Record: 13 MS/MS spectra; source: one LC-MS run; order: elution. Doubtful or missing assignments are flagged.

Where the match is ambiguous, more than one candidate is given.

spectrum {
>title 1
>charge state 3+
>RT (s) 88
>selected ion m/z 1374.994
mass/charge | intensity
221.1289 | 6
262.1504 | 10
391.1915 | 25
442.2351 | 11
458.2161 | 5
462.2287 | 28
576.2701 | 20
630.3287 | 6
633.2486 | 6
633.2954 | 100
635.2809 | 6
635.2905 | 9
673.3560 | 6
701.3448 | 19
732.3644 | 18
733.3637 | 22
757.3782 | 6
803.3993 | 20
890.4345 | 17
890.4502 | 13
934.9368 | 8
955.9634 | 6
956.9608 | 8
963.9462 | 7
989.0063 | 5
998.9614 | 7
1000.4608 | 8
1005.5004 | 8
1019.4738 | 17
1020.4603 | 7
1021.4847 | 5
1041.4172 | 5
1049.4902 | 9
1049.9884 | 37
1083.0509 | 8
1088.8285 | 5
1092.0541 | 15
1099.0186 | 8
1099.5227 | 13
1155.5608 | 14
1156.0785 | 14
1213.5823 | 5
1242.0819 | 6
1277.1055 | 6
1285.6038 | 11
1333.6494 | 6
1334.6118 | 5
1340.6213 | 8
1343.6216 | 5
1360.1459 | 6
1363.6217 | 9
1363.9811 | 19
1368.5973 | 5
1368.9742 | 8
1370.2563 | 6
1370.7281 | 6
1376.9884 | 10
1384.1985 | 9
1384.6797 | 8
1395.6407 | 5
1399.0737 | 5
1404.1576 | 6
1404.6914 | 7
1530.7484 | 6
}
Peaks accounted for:
- b17++, 890.4345
- b19++, 1021.4847
- b25++, 1334.6118
- y11-NH3, 1155.5608
- y26-H2O++, 1404.6914
- b21-H2O++, 1099.5227
- p-H2O+++, 1368.9742
Putative IDs:
1. KGSSGEGGLFDYVNDRPYVSSSFMSVAISRVFGTAM(+31.99)SGK [long shot, 20%]
2. KGSSGEGGLFDYVNDRPYVSSSFM(+31.99)SVAISRVFGTAMSGK [long shot, 10%]
3. anything else [likely, 70%]

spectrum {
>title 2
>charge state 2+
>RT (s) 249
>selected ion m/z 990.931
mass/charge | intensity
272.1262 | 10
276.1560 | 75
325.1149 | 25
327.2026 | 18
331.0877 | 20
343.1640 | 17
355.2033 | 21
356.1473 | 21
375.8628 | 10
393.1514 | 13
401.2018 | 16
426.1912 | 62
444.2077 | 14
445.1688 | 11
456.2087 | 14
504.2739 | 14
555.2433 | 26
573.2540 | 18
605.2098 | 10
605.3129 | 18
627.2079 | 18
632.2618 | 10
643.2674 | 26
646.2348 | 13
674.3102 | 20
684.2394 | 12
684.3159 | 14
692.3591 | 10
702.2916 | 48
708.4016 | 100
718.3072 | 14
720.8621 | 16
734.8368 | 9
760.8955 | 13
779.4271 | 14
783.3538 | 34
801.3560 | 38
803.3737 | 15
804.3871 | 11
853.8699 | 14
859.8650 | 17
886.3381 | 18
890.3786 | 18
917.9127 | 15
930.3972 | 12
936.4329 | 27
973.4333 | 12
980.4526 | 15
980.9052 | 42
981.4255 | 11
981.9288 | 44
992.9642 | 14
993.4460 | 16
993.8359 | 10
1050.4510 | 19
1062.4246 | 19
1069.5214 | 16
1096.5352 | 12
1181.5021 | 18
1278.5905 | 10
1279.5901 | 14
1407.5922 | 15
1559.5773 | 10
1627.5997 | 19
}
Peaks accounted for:
- y2, 276.1560
- y4, 504.2739
- y5, 605.3129
- y6, 692.3591
- y10, 1050.4510
- y12, 1278.5905
- y13, 1407.5922
- y17++, 890.3786
- b3, 272.1262
- b4, 343.1640
- b5, 444.2077
- b6, 573.2540
- b7, 702.2916
- b8, 801.3560
- b9, 930.3972
- y7-H2O, 803.3737
- b5-H2O, 426.1912
- b6-H2O, 555.2433
- b8-H2O, 783.3538
- p-H2O++, 981.4255
- p-NH3++, 981.9288
- y12 isotope, 1279.5901
Putative IDs:
1. EAAATEEVEDGGESTEVKE as its M+1 isotope [near certain, 99%]
Bond coverage: 12 of 18

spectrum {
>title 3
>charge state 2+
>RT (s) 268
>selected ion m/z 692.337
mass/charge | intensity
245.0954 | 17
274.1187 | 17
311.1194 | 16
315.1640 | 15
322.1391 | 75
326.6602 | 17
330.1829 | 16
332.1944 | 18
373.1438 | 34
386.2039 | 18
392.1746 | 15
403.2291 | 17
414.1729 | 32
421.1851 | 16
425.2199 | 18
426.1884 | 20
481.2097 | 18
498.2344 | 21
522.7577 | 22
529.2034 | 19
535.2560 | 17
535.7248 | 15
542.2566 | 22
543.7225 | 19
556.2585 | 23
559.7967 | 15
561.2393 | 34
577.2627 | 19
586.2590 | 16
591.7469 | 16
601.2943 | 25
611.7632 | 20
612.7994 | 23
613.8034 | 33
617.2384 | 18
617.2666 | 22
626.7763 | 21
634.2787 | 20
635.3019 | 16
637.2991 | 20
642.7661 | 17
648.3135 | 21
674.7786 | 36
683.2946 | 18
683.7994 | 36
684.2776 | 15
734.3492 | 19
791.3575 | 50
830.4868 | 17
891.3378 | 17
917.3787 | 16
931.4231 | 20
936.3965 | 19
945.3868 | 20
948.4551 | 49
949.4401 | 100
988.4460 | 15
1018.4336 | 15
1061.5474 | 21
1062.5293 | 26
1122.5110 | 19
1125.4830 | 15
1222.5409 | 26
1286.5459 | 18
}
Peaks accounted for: no assignments
Putative IDs: unidentified

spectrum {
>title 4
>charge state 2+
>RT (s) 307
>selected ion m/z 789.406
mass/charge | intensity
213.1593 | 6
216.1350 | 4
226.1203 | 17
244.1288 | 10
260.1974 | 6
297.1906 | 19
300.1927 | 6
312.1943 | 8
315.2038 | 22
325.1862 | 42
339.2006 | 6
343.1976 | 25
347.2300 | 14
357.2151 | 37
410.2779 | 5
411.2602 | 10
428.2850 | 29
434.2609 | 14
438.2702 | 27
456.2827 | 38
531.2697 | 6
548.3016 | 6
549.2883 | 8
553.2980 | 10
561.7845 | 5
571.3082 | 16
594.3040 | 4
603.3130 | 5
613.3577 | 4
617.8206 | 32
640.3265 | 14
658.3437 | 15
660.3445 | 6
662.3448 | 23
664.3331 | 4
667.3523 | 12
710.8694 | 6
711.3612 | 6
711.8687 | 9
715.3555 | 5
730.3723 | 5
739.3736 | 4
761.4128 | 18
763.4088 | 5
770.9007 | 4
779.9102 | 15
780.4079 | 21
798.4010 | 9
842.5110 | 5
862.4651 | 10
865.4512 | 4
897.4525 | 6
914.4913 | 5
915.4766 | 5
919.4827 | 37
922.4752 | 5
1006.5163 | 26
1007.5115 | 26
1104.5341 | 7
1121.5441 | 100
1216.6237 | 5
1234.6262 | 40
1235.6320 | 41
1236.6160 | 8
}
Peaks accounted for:
- y2, 260.1974
- y3, 347.2300
- y4, 434.2609
- y5, 548.3016
- y6, 662.3448
- y7, 761.4128
- y8, 862.4651
- y9, 919.4827
- y10, 1006.5163
- y11, 1121.5441
- y12, 1234.6262
- y12++, 617.8206
- y13++, 667.3523
- y14++, 710.8694
- y15++, 739.3736
- b3, 244.1288
- b4, 343.1976
- b5, 456.2827
- b6, 571.3082
- b7, 658.3437
- b8, 715.3555
- b10, 915.4766
- y5-NH3, 531.2697
- y12-H2O, 1216.6237
- y15-H2O++, 730.3723
- b3-H2O, 226.1203
- b4-H2O, 325.1862
- b5-H2O, 438.2702
- b6-H2O, 553.2980
- b7-H2O, 640.3265
- b9-H2O, 798.4010
- a3, 216.1350
- a4, 315.2038
- a5, 428.2850
- p-H2O++, 779.9102
- p-NH3++, 780.4079
- int VL, 213.1593
- int SVL, 300.1927
- int GSVL, 357.2151
- y10 isotope, 1007.5115
- y12 isotope, 1235.6320
Putative IDs:
1. VGSVLN(+0.98)SGTVNNSSIK as its M+1 isotope [very likely, 90%]
Bond coverage: 14 of 15

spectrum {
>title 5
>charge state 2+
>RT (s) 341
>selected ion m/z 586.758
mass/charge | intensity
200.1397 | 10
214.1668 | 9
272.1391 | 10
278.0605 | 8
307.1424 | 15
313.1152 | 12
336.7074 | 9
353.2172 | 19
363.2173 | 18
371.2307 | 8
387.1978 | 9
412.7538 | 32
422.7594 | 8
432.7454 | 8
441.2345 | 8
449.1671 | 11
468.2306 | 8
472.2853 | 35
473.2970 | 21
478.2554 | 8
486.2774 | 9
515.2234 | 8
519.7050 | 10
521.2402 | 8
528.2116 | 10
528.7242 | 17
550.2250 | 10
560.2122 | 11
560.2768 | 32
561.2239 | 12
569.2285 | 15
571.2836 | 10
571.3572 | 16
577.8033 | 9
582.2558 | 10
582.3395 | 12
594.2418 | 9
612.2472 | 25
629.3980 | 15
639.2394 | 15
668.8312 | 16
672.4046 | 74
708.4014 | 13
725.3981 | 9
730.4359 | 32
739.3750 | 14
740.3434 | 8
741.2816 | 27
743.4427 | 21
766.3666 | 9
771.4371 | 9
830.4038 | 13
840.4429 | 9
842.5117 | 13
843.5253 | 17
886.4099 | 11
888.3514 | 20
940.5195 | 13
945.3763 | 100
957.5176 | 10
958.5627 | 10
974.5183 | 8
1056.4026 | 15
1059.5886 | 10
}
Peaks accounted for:
- y2, 307.1424
- y4, 612.2472
- y5, 741.2816
- y6, 888.3514
- y7, 945.3763
- y4-H2O, 594.2418
- y8-NH3, 1056.4026
- y8-H2O++, 528.2116
- a2, 200.1397
- int GFED, 449.1671
Putative IDs:
1. VQGFEDW(+3.99)C(+57.02)K [very likely, 90%]
Bond coverage: 5 of 8

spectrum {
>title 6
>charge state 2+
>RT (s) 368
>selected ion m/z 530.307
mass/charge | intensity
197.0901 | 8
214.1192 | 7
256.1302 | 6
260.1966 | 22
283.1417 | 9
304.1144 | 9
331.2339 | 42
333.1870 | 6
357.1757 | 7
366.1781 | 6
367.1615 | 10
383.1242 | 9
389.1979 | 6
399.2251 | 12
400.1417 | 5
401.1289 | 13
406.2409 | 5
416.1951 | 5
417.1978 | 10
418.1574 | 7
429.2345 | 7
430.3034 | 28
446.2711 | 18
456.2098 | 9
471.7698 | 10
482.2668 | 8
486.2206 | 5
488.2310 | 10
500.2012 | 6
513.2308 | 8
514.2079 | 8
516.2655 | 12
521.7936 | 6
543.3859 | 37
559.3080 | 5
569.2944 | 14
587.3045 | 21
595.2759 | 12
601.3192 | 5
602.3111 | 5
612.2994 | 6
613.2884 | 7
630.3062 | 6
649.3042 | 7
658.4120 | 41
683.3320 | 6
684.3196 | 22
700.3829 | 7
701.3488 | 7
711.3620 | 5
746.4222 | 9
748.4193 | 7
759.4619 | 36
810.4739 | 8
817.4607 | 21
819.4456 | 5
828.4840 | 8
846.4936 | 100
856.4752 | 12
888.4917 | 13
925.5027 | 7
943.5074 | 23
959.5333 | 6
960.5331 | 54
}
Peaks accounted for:
- y2, 260.1966
- y3, 331.2339
- y4, 430.3034
- y5, 543.3859
- y6, 658.4120
- y7, 759.4619
- y8, 846.4936
- y9, 960.5331
- b2, 214.1192
- b6, 630.3062
- y8-H2O, 828.4840
- y9-NH3, 943.5074
- y9-H2O++, 471.7698
- b2-NH3, 197.0901
- b3-H2O, 283.1417
- b5-NH3, 500.2012
- b6-H2O, 612.2994
- b6-NH3, 613.2884
- b7-H2O, 711.3620
- a6, 602.3111
- p-NH3++, 521.7936
- int STD, 304.1144
- int DLVA, 399.2251
- int STDL, 417.1978
- int NSTD, 418.1574
- int TDLV, 429.2345
Putative IDs:
1. VNSTDLVALK [near certain, 98%]
Bond coverage: 8 of 9

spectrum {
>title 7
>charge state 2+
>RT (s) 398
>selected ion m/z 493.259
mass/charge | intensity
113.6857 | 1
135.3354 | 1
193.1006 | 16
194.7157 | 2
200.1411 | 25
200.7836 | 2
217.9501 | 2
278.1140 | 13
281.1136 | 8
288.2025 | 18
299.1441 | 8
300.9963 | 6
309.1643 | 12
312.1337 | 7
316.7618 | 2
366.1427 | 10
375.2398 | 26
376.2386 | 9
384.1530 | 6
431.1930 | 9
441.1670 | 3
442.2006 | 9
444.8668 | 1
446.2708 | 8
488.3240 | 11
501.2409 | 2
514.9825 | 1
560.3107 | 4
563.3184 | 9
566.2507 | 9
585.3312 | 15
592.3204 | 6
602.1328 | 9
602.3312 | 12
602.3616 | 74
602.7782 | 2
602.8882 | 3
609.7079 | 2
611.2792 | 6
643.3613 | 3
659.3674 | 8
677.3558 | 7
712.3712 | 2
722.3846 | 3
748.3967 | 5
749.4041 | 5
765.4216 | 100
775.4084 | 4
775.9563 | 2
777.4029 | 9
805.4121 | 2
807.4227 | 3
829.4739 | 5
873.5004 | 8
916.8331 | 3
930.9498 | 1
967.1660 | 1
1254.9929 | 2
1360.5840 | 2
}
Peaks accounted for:
- y2, 288.2025
- y3, 375.2398
- y4, 488.3240
- y5, 602.3616
- y6, 765.4216
- b3, 384.1530
- b5, 611.2792
- y5-NH3, 585.3312
- y6-NH3, 748.3967
- b3-H2O, 366.1427
- a2, 193.1006
- int YN, 278.1140
Putative IDs:
1. GYYNLSLR [near certain, 99%]
Bond coverage: 5 of 7 | Termini: one end was not made by the enzyme

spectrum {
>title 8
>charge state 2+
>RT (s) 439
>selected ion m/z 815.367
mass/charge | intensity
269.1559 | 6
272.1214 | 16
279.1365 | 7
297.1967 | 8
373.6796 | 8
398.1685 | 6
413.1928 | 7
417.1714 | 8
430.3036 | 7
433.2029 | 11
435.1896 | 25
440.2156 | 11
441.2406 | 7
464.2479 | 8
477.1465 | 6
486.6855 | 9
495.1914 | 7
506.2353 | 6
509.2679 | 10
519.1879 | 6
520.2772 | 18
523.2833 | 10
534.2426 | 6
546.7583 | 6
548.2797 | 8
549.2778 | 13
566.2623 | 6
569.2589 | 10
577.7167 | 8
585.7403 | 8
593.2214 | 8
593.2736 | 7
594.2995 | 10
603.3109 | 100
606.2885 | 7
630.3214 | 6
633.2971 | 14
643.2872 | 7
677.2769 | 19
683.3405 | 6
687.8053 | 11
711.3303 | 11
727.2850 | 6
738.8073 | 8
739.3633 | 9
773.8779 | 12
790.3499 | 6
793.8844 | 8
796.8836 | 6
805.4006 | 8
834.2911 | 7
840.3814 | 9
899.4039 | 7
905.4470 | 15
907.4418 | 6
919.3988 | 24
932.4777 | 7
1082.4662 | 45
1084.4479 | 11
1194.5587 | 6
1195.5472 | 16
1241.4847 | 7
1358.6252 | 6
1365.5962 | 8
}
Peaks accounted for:
- y4, 433.2029
- y6, 677.2769
- y7, 790.3499
- y8, 919.3988
- y9, 1082.4662
- y10, 1195.5472
- y11, 1358.6252
- b3, 272.1214
- b4, 435.1896
- b5, 548.2797
- b6, 711.3303
- b7, 840.3814
- b4-H2O, 417.1714
- a5, 520.2772
- a6, 683.3405
- int YIY, 440.2156
- int YIYE, 569.2589
Putative IDs:
1. DGVYIYEIDEN(+0.98)GNK [likely, 75%]
2. DGVYIYEIDENGN(+0.98)K [long shot, 20%]

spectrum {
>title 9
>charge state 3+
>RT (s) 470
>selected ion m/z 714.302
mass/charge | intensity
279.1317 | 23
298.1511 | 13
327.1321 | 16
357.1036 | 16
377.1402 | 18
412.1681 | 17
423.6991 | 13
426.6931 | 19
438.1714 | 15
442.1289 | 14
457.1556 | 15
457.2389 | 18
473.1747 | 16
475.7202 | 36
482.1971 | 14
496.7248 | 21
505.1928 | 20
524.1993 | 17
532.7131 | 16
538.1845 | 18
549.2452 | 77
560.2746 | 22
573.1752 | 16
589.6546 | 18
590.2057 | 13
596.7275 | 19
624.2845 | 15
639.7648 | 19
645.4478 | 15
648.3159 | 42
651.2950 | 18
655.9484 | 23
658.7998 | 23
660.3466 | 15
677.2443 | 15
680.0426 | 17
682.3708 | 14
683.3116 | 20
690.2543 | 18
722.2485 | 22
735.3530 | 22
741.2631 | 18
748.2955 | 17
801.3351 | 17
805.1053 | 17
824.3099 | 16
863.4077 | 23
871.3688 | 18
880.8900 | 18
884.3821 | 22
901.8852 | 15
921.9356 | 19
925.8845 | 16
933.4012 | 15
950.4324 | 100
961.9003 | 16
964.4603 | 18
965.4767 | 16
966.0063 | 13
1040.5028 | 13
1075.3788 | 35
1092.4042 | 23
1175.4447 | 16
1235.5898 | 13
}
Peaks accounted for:
- y4, 549.2452
- y5, 648.3159
- y6, 735.3530
- y7, 863.4077
- y8, 950.4324
- y8++, 475.7202
- y10, 1235.5898
- b3, 377.1402
- b9, 1092.4042
- y7-NH3++, 423.6991
- y8-NH3, 933.4012
- b9-NH3, 1075.3788
Putative IDs:
1. DNFQDN(+0.98)GNWVSQSVMDQR [likely, 75%]
2. DNFQDNGN(+0.98)WVSQSVMDQR [long shot, 5%]
3. DN(+0.98)FQDNGNWVSQSVMDQR [long shot, 5%]
4. anything else [long shot, 15%]

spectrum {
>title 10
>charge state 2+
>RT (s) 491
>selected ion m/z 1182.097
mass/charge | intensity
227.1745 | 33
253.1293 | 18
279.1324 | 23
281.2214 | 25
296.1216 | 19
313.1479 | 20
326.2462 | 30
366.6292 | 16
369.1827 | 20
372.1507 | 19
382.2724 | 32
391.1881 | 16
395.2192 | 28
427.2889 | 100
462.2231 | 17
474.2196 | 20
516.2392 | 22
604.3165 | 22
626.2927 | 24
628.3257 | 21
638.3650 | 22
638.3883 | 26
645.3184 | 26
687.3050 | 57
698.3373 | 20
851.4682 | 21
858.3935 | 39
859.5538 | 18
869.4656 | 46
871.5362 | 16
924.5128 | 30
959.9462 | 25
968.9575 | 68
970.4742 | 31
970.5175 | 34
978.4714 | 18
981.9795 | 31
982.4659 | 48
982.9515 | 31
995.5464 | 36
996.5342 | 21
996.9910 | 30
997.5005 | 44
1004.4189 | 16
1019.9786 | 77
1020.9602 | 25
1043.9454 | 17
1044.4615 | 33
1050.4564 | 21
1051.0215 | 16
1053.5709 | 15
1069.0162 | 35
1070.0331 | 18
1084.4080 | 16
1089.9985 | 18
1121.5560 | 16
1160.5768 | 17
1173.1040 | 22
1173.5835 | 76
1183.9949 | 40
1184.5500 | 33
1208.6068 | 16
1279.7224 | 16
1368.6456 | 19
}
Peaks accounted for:
- y7, 858.3935
- y9, 1044.4615
- y13, 1368.6456
- y19++, 968.9575
- y21++, 1069.0162
- b2, 227.1745
- b3, 326.2462
- b4, 427.2889
- b6, 638.3883
- b9, 924.5128
- b10, 995.5464
- y19-H2O++, 959.9462
- p-H2O++, 1173.1040
- p-NH3++, 1173.5835
- int TPN, 313.1479
Putative IDs:
1. IIVTPNTNAAGPGIADGYENFTK [likely, 75%]
2. anything else [long shot, 25%]

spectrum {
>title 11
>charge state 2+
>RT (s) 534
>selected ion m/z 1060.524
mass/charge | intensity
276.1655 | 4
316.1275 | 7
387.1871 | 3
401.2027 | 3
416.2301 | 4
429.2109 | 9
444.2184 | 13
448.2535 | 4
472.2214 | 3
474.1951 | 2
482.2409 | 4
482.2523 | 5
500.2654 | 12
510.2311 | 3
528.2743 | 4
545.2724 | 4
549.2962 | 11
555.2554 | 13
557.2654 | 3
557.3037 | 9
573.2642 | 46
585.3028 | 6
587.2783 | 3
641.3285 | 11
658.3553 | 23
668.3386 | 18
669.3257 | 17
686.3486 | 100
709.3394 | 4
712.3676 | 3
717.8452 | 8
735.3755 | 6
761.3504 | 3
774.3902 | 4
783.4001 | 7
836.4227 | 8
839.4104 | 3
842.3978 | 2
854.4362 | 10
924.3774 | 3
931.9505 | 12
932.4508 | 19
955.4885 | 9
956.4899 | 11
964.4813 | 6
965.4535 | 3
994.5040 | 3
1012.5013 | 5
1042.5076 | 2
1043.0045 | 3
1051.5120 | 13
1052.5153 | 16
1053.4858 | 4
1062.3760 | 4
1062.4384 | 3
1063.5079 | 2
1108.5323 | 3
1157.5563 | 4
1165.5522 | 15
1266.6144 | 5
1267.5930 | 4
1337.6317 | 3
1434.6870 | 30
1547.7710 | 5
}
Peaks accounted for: no assignments
Putative IDs: unidentified

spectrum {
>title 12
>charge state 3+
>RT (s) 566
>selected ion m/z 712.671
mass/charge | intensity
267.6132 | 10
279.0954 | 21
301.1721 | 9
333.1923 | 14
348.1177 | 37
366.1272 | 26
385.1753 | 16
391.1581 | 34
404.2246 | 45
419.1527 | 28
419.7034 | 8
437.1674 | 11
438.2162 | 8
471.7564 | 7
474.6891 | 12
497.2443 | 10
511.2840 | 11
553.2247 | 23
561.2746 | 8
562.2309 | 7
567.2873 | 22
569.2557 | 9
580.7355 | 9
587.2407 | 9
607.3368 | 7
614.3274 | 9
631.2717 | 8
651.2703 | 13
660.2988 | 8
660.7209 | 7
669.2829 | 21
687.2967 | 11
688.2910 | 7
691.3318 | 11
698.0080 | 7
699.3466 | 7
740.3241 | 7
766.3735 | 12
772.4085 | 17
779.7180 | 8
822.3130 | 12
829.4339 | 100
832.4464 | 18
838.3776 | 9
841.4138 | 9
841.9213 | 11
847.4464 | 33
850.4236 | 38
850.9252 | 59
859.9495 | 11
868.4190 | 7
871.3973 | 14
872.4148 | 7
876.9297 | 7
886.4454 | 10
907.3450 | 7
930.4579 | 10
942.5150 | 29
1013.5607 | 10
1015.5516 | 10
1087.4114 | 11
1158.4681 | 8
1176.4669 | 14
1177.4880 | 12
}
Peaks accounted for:
- y2, 333.1923
- y3, 404.2246
- y6, 772.4085
- y7, 829.4339
- y8, 942.5150
- y8++, 471.7564
- y9, 1013.5607
- y15++, 766.3735
- y17++, 850.4236
- b2, 279.0954
- b3, 366.1272
- b4, 437.1674
- y17-H2O++, 841.4138
- y17-NH3++, 841.9213
- y18-H2O++, 876.9297
- b3-H2O, 348.1177
- b4-H2O, 419.1527
- b6-H2O, 587.2407
- b7-H2O, 688.2910
- b13-H2O, 1176.4669
- y17++ isotope, 850.9252
Putative IDs:
1. YDSAPATDGSGTALGWT(-18.01)VAWK [very likely, 85%]
2. anything else [long shot, 15%]
Bond coverage: 10 of 20

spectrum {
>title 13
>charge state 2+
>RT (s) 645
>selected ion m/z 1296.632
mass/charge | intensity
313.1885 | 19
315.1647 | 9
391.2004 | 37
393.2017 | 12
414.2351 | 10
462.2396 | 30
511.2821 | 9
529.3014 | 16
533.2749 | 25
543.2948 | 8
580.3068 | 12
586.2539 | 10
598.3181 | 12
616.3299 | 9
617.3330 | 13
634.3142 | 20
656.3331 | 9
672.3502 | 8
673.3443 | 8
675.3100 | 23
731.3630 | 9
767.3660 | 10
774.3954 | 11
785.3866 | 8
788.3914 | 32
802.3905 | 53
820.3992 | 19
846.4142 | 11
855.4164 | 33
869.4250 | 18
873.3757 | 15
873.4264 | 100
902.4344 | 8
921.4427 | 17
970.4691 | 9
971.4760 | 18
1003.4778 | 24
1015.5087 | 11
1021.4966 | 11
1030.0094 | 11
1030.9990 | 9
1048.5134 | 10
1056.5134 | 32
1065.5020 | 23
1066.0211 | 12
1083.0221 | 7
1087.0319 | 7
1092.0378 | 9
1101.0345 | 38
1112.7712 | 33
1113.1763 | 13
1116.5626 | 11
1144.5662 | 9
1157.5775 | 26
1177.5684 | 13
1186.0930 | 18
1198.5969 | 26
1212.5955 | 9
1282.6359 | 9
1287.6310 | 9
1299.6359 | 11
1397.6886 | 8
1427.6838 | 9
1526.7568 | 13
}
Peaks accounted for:
- y7, 846.4142
- b13, 1427.6838
- b7-NH3, 820.3992
Putative IDs:
1. FLYGEQVDGTAFVIFGVQ(+0.98)DGDRR as its M+2 isotope [long shot, 30%]
2. FLYGEQVDGTAFVIFGVQDGDRR as its M+3 isotope [long shot, 25%]
3. anything else [toss-up, 45%]

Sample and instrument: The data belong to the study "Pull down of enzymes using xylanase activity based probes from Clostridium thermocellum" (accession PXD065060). Material from Acetivibrio thermocellus DSM 2360 was analysed. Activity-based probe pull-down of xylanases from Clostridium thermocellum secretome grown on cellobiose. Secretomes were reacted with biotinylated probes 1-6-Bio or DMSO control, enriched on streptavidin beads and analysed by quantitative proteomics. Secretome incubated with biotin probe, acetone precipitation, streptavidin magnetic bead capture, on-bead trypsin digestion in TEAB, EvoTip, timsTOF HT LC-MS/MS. The sample: strain: DSM 2360; material: secretome; medium: MTC medium with cellobiose. Protease used: trypsin. Tandem mass spectra were obtained on timsTOF HT.